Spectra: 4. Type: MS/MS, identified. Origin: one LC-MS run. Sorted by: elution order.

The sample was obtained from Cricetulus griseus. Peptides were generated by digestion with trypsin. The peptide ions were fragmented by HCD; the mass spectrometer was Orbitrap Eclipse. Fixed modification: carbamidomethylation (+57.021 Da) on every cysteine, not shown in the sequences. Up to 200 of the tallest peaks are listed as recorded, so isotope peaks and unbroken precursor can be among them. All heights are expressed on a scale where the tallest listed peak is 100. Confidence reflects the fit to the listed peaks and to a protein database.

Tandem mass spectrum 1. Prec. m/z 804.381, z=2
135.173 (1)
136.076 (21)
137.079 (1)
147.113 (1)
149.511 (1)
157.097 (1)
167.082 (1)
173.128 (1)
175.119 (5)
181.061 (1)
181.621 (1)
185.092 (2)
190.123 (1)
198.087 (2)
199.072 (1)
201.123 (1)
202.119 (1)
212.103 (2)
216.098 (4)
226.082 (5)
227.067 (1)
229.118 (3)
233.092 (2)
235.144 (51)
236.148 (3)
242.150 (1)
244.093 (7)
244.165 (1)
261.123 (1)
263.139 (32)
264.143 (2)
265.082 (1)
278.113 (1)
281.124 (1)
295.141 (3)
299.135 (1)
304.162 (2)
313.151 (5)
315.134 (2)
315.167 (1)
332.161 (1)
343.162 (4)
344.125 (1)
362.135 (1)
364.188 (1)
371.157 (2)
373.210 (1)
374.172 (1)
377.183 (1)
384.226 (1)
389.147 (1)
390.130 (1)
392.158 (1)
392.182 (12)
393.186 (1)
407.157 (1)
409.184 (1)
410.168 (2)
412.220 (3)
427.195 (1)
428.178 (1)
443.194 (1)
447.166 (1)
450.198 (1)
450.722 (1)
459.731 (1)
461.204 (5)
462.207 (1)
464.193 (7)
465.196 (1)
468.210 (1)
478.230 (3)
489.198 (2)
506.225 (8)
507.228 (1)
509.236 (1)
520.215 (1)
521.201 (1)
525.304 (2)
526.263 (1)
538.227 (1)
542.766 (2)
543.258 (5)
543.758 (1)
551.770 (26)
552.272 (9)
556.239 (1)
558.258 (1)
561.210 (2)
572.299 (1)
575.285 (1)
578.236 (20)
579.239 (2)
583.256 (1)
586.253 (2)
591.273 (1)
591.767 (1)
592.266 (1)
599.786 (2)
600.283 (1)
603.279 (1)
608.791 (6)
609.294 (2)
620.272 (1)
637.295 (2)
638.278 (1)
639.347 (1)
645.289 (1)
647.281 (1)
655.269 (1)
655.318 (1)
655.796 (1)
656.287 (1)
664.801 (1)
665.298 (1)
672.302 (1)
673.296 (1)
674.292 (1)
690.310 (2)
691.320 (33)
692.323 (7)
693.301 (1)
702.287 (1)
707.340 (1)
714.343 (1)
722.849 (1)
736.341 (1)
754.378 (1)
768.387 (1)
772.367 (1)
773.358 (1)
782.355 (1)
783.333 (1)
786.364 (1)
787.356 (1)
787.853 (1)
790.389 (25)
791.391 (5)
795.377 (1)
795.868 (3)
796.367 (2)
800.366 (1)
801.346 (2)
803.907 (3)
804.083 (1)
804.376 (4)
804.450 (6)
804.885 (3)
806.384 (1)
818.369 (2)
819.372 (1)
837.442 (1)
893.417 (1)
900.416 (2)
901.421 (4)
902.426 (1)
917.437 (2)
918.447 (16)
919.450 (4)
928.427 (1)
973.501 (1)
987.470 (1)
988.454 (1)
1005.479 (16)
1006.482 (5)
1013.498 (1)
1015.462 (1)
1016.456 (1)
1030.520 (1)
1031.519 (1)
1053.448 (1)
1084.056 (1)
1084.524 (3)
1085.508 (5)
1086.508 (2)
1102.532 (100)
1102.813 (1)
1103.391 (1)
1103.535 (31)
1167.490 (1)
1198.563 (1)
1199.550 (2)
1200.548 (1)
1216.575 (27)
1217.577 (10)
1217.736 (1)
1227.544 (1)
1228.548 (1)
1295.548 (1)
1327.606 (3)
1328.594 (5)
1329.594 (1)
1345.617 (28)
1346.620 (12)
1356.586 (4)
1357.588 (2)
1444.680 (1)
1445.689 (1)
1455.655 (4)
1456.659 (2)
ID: YVENPSQVLNCER
P(correct): 99%
Chemical formula: C67H106N20O24S | Backbone bonds with an ion: 12 of 12 | Precursor neutral mass: 1606.747 Da
Peak identities: 136.076: immonium Y, 137.079: immonium Y M+1, 157.097: internal-PS-CO, 167.082: internal-PS-H2O, 175.119: y(1), 185.092: internal-PS, 198.087: internal-SQ-H2O, 201.123: internal-VE-CO, 212.103: internal-NP, 216.098: internal-SQ, 226.082: internal-EN-H2O, 229.118: internal-VE, 235.144: a(2), 236.148: a(2) M+1, 244.093: internal-EN, 263.139: b(2), 264.143: b(2) M+1, 281.124: internal-NPS-H2O, 295.141: internal-PSQ-H2O, 299.135: internal-NPS, 304.162: y(2), 313.151: internal-PSQ, 315.167: internal-SQV, 343.162: internal-VEN, 364.188: a(3), 374.172: b(3)-H2O, 392.182: b(3), 393.186: b(3) M+1, 412.220: internal-PSQV, 427.195: internal-NPSQ, 428.178: internal-ENPS, 447.166: y(3)-NH3, 450.722: y(7)-H2O++, 459.731: y(7)++, 464.193: y(3), 465.196: y(3) M+1, 478.230: a(4), 489.198: b(4)-NH3, 506.225: b(4), 507.228: b(4) M+1, 525.304: internal-PSQVL, 542.766: y(9)-H2O++, 543.258: y(9)-NH3++, 543.758: y(9)-NH3++ M+1, 551.770: y(9)++, 552.272: y(9)++ M+1, 561.210: y(4)-NH3, 575.285: a(5), 578.236: y(4), 579.239: y(4) M+1, 586.253: b(5)-NH3, 599.786: y(10)-H2O++, 600.283: y(10)-H2O++ M+1, 603.279: b(5), 608.791: y(10)++, 609.294: y(10)++ M+1, 639.347: internal-PSQVLN, 664.801: y(11)-NH3++, 665.298: y(11)-NH3++ M+1, 672.302: b(6)-H2O, 674.292: y(5)-NH3, 690.310: b(6), 691.320: y(5), 692.323: y(5) M+1, 722.849: y(12)++, 773.358: y(6)-NH3, 790.389: y(6), 791.391: y(6) M+1, 795.377: parent-H2O++, 795.868: parent-NH3++, 796.367: parent-NH3++ M+1, 800.366: b(7)-H2O, 801.346: b(7)-NH3, 804.376: parent++, 804.885: parent++ M+1, 818.369: b(7), 819.372: b(7) M+1, 900.416: b(8)-NH3, 901.421: y(7)-NH3, 902.426: y(7)-NH3 M+1, 917.437: b(8), 918.447: y(7), 919.450: y(7) M+1, 987.470: y(8)-H2O, 988.454: y(8)-NH3, 1005.479: y(8), 1006.482: y(8) M+1, 1013.498: b(9)-NH3, 1030.520: b(9), 1031.519: b(9) M+1, 1084.524: y(9)-H2O, 1085.508: y(9)-NH3, 1086.508: y(9)-NH3 M+1, 1102.532: y(9), 1103.535: y(9) M+1, 1198.563: y(10)-H2O, 1199.550: y(10)-NH3, 1200.548: y(10)-NH3 M+1, 1216.575: y(10), 1217.577: y(10) M+1, 1327.606: y(11)-H2O, 1328.594: y(11)-NH3, 1329.594: y(11)-NH3 M+1, 1345.617: y(11), 1346.620: y(11) M+1, 1444.680: y(12), 1445.689: y(12) M+1

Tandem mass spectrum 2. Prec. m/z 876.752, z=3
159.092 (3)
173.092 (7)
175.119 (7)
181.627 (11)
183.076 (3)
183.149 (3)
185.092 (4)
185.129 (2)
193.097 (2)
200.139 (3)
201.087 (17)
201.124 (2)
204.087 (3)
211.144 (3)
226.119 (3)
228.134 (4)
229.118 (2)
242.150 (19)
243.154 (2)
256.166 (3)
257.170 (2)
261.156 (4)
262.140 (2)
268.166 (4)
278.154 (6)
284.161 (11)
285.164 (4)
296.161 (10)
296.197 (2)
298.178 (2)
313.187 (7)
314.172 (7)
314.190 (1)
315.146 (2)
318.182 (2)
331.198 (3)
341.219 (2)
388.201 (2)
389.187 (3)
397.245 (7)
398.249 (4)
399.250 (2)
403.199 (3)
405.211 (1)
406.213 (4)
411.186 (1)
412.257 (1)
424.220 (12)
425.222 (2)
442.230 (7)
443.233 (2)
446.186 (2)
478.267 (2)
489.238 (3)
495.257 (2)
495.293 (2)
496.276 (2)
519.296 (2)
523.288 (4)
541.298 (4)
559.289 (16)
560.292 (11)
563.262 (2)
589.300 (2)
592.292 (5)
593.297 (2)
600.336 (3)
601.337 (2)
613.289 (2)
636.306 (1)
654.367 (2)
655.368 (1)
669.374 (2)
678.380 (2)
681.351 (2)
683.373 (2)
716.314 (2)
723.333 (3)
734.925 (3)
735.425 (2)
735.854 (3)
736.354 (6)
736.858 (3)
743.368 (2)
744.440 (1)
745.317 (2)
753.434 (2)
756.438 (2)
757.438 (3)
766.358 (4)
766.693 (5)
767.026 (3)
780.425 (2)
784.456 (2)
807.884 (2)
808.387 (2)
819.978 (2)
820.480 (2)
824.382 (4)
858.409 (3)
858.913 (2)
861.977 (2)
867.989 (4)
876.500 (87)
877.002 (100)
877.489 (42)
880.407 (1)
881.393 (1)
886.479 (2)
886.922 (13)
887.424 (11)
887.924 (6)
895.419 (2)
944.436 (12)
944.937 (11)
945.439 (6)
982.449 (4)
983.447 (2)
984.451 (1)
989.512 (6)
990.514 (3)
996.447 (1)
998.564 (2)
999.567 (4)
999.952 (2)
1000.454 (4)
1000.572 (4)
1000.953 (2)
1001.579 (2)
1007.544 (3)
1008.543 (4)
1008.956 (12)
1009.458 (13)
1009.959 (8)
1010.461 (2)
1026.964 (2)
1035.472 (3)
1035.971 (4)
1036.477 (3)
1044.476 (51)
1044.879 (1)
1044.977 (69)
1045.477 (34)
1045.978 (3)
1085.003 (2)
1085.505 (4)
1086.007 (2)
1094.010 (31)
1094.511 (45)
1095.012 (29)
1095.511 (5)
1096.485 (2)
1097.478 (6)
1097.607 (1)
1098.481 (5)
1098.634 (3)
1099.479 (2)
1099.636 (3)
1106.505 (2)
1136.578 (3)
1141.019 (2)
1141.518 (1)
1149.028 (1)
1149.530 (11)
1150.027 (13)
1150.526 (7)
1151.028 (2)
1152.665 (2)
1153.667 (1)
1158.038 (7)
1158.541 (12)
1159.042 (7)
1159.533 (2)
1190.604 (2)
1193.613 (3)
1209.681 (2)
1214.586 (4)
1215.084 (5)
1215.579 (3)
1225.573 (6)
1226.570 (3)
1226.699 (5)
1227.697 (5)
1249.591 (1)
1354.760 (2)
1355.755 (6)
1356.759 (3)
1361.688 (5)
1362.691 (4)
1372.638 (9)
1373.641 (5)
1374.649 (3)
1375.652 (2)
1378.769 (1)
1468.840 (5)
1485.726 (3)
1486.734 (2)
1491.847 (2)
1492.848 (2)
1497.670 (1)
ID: EALQVAEDGTELFKDSATMWQMK
P(correct): 99%
Chemical formula: C114H178N28O39S2 | Backbone bonds with an ion: 20 of 22 | Precursor neutral mass: 2627.234 Da
Peak identities: 159.092: immonium W, 173.092: a(2), 183.076: b(2)-H2O, 185.129: internal-AL, 200.139: internal-QV-CO, 201.087: b(2), 228.134: internal-QV, 242.150: internal-LQ, 243.154: internal-LQ M+1, 278.154: y(2), 296.161: b(3)-H2O, 313.187: internal-ALQ, 314.172: b(3), 314.190: internal-ALQ M+1, 315.146: internal-WQ, 341.219: internal-LQV, 388.201: y(3)-H2O, 389.187: y(3)-NH3, 406.213: y(3), 412.257: internal-ALQV, 424.220: b(4)-H2O, 425.222: b(4)-H2O M+1, 442.230: b(4), 443.233: b(4) M+1, 446.186: internal-MWQ, 523.288: b(5)-H2O, 541.298: b(5), 592.292: y(4), 593.297: y(4) M+1, 613.289: y(10)++, 723.333: y(5), 743.368: y(12)++, 807.884: y(13)++, 808.387: y(13)++ M+1, 824.382: y(6), 858.409: y(14)++, 858.913: y(14)++ M+1, 886.922: y(15)++, 887.424: y(15)++ M+1, 887.924: y(15)++ M+2, 895.419: y(7), 944.436: y(16)++, 944.937: y(16)++ M+1, 945.439: y(16)++ M+2, 982.449: y(8), 983.447: y(8) M+1, 984.451: y(8) M+2, 999.952: y(17)-H2O++, 1000.454: y(17)-H2O++ M+1, 1000.953: y(17)-H2O++ M+2, 1008.956: y(17)++, 1009.458: y(17)++ M+1, 1009.959: y(17)++ M+2, 1010.461: y(17)++ M+3, 1035.472: y(18)-H2O++, 1035.971: y(18)-H2O++ M+1, 1036.477: y(18)-H2O++ M+2, 1044.476: y(18)++, 1044.977: y(18)++ M+1, 1045.477: y(18)++ M+2, 1045.978: y(18)++ M+3, 1085.003: y(19)-H2O++, 1085.505: y(19)-NH3++, 1086.007: y(19)-NH3++ M+1, 1094.010: y(19)++, 1094.511: y(19)++ M+1, 1095.012: y(19)++ M+2, 1095.511: y(19)++ M+3, 1097.478: y(9), 1098.481: y(9) M+1, 1099.479: y(9) M+2, 1149.028: y(20)-H2O++, 1149.530: y(20)-NH3++, 1150.027: y(20)-NH3++ M+1, 1150.526: y(20)-NH3++ M+2, 1151.028: y(20)-NH3++ M+3, 1158.038: y(20)++, 1158.541: y(20)++ M+1, 1159.042: y(20)++ M+2, 1214.586: y(21)++, 1215.084: y(21)++ M+1, 1215.579: y(21)++ M+2, 1225.573: y(10), 1226.570: y(10) M+1, 1372.638: y(11), 1373.641: y(11) M+1, 1374.649: y(11) M+2, 1375.652: y(11) M+3, 1485.726: y(12), 1486.734: y(12) M+1

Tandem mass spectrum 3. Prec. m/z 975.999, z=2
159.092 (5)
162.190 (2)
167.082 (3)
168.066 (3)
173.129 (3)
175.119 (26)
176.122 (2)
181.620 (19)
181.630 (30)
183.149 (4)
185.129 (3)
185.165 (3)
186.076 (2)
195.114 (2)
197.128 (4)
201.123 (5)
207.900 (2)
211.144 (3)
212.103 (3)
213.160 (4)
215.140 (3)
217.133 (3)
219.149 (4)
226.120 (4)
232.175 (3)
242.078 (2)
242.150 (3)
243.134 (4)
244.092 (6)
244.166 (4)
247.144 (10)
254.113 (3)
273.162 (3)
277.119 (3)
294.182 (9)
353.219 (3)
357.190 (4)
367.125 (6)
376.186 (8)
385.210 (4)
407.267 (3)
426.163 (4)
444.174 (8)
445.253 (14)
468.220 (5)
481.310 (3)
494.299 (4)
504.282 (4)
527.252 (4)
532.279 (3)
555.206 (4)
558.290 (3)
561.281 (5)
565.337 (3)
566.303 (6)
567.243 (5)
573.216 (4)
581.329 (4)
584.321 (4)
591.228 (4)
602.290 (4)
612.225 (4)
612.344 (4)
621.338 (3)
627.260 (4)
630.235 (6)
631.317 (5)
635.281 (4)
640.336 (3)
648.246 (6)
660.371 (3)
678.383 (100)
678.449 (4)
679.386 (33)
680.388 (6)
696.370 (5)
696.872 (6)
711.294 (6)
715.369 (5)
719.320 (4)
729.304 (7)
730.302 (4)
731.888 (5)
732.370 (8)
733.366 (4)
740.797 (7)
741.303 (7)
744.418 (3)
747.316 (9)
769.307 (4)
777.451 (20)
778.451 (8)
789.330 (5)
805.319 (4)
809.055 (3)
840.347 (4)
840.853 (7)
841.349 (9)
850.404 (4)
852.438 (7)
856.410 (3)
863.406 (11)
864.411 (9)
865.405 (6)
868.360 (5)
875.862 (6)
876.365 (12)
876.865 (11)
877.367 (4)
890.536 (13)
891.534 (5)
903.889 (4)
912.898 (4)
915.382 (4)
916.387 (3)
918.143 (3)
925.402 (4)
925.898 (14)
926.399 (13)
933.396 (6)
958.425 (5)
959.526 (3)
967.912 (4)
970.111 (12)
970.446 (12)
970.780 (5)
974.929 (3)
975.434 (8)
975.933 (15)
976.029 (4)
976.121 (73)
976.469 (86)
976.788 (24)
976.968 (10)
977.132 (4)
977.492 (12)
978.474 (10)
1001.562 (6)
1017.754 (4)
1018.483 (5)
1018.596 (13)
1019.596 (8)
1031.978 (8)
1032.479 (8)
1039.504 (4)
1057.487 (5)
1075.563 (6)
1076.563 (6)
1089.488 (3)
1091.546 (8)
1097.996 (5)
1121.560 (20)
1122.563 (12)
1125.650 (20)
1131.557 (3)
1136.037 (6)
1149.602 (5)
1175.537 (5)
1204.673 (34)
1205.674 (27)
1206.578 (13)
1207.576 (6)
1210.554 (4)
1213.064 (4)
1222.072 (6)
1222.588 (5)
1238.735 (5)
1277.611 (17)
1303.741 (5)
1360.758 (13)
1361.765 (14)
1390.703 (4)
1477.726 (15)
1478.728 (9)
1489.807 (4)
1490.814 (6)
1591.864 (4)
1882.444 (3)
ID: DSGTTEGVWQLVPSSLFK
P(correct): 99%
Chemical formula: C88H135N21O29 | Backbone bonds with an ion: 12 of 17 | Protein match: BRCA1-A complex subunit RAP80 (Uimc1, G3H183) | Precursor neutral mass: 1949.983 Da
Peak identities: 159.092: immonium W, 242.078: b(3)-H2O, 294.182: y(2), 385.210: internal-PSSL, 407.267: y(3), 444.174: b(5)-H2O, 494.299: y(4), 532.279: internal-PSSLF, 573.216: b(6)-H2O, 581.329: y(5), 591.228: b(6), 630.235: b(7)-H2O, 648.246: b(7), 660.371: y(6)-H2O, 678.383: y(6), 679.386: y(6) M+1, 680.388: y(6) M+2, 719.320: a(8), 729.304: b(8)-H2O, 730.302: b(8)-H2O M+1, 747.316: b(8), 777.451: y(7), 778.451: y(7) M+1, 890.536: y(8), 891.534: y(8) M+1, 915.382: b(9)-H2O, 916.387: b(9)-H2O M+1, 933.396: b(9), 1001.562: y(9)-NH3, 1018.596: y(9), 1019.596: y(9) M+1, 1204.673: y(10), 1205.674: y(10) M+1, 1303.741: y(11), 1360.758: y(12), 1361.765: y(12) M+1, 1489.807: y(13), 1490.814: y(13) M+1

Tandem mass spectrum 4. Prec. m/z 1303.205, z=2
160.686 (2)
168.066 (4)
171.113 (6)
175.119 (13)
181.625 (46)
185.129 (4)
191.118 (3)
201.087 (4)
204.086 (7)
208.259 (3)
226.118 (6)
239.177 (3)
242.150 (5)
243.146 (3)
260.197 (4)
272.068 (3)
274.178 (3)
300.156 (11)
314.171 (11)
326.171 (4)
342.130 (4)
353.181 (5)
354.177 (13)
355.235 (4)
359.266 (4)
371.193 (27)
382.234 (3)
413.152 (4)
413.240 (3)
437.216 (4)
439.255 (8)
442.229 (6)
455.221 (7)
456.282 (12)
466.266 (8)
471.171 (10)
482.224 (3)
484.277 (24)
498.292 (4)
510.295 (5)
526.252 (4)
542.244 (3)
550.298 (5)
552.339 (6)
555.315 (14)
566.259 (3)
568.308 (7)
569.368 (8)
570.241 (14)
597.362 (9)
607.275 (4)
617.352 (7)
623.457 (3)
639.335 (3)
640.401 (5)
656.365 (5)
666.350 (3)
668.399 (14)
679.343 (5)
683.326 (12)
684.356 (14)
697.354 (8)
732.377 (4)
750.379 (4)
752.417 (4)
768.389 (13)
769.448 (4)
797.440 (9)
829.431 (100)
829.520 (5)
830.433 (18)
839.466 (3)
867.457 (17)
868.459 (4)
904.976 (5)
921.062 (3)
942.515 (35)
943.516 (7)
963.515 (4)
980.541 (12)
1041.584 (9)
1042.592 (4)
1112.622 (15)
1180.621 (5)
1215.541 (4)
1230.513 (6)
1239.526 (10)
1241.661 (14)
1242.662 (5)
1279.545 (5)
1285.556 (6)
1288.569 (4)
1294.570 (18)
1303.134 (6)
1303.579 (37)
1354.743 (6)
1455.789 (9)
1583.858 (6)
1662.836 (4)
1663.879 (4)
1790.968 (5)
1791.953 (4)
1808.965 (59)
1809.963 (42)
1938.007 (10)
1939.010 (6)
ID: GLEALLAEPQQTIEAVIPDEEVIK
P(correct): 99%
Chemical formula: C116H193N27O40 | Backbone bonds with an ion: 19 of 23 | Protein match: Nucleolar protein 11 isoform X5 (Nol11, A0A9J7GB79) | Precursor neutral mass: 2604.395 Da
Peak identities: 171.113: b(2), 185.129: internal-AL, 201.087: internal-EA, 226.118: internal-PQ, 260.197: y(2), 300.156: b(3), 314.171: internal-LEA, 326.171: internal-IPD, 342.130: internal-PDE, 353.181: b(4)-H2O, 354.177: internal-PQQ, 359.266: y(3), 371.193: b(4), 413.240: internal-IEAV, 456.282: a(5), 466.266: b(5)-H2O, 471.171: internal-PDEE, 484.277: b(5), 568.308: internal-PQQTI, 569.368: a(6), 570.241: internal-PDEEV, 597.362: b(6), 617.352: y(5), 640.401: a(7), 668.399: b(7), 683.326: internal-PDEEVI, 697.354: internal-PQQTIE, 732.377: y(6), 769.448: a(8), 797.440: b(8), 829.431: y(7), 830.433: y(7) M+1, 942.515: y(8), 943.516: y(8) M+1, 1041.584: y(9), 1042.592: y(9) M+1, 1112.622: y(10), 1241.661: y(11), 1242.662: y(11) M+1, 1354.743: y(12), 1455.789: y(13), 1583.858: y(14), 1663.879: b(16), 1790.968: y(16)-H2O, 1808.965: y(16), 1809.963: y(16) M+1, 1938.007: y(17), 1939.010: y(17) M+1